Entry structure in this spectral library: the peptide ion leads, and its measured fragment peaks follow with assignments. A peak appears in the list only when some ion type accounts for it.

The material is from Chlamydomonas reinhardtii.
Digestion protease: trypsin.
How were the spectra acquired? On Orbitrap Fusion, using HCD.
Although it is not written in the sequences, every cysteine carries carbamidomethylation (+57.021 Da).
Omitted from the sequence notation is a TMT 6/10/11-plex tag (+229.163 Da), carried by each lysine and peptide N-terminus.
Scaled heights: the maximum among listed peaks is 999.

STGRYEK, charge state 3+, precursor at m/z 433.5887
112.086,"110" "imm(R-NH3)";
136.076,"331" "imm(Y)";
230.170,"999" "tag ion";
316.190,"170" "b4^2";
317.201,"83" "b1";
376.277,"584" "y1";
418.250,"81" "b2";
475.273,"86" "b3";
487.304,"82" "y2-H2O";
505.320,"259" "y2";
614.345,"273" "b4-NH3";
668.385,"197" "y3";
777.416,"64" "b5-NH3"
Reliability: near certain, 99%